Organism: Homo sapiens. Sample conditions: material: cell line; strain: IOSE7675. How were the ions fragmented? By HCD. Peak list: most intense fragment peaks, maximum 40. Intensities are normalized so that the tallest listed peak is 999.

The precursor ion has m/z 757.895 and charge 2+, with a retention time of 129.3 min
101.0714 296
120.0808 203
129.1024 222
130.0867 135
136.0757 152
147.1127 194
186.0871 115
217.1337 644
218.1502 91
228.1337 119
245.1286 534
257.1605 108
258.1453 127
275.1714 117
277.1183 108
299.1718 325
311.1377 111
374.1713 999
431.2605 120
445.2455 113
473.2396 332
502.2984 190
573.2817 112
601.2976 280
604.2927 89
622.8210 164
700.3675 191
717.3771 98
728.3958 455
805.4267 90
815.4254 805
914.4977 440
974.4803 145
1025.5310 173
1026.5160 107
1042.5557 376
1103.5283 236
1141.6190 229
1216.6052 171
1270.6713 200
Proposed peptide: PFEVQVSPEAGVQK [0.99]
Modifications: none | Formula: C68H107N17O22 | Matched intensity: 79% | Backbone bonds with an ion: 10 of 13 | Source protein: Filamin-C (FLNC, Q14315) | Protein positions: 560-573 | Neutral mass: 1513.775 Da
Peak labels: 101.0714 (Q immonium), 120.0808 (F immonium), 129.1024 (y1-18), 130.0867 (y1-17), 147.1127 (y1), 217.1337 (a2), 228.1337 (int(VQ)), 245.1286 (b2), 257.1605 (y2-18), 258.1453 (y2-17), 275.1714 (y2), 277.1183 (int(FE)), 374.1713 (b3), 431.2605 (y4), 445.2455 (a4), 473.2396 (b4), 502.2984 (y5), 601.2976 (b5), 700.3675 (b6), 728.3958 (y7), 815.4254 (y8), 914.4977 (y9), 1025.5310 (y10-17), 1042.5557 (y10), 1141.6190 (y11), 1270.6713 (y12)